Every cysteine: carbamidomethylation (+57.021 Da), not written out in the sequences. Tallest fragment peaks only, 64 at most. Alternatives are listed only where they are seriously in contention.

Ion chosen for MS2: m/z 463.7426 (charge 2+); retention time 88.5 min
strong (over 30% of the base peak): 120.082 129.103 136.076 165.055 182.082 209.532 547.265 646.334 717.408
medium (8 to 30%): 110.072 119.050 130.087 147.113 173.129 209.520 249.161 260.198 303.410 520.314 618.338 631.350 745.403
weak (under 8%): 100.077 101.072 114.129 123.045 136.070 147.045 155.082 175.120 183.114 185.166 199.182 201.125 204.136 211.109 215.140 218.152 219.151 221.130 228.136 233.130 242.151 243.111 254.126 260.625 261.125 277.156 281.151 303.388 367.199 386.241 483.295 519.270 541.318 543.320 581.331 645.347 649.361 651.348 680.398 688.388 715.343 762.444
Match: NRFEVVY
Conf.: moderate
Ions assigned: {"imm F": 120.082, "imm Y": 136.076, "y(1)": 182.082, "b(2)-NH3": 254.126, "y(2)": 281.151, "a(4)": 519.270, "b(4)": 547.265, "a(5)": 618.338, "b(5)": 646.334, "a(6)": 717.408, "b(6)": 745.403}

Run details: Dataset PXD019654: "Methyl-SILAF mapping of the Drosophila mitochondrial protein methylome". Taxonomy: Drosophila melanogaster. Proteins were subjected to digestion with trypsin. Fragmentation method: HCD.